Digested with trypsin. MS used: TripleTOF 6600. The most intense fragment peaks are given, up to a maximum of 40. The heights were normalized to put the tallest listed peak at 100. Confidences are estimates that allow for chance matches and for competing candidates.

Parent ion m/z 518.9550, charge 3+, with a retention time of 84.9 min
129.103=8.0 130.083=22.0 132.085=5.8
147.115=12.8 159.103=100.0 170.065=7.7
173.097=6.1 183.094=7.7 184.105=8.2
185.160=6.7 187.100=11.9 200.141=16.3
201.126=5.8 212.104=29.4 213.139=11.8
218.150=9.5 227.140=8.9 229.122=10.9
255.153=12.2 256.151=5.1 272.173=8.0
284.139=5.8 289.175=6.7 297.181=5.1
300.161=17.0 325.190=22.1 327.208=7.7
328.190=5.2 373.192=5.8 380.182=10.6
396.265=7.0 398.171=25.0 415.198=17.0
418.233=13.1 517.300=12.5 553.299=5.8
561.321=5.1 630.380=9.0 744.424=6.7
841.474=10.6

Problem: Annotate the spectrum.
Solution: 147.115 is y1 +K | 218.150 is y2 +A | 418.233 is y4 +EA | 517.300 is y5 +V | 630.380 is y6 +L | 744.424 is y7 +N | 841.474 is y8 +P | 373.192 is b3 +SVW | 129.103 is y1-H2O | 200.141 is y2-H2O | 201.126 is y2-NH3

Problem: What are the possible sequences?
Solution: SVWLDIPNLVEAAK [99%]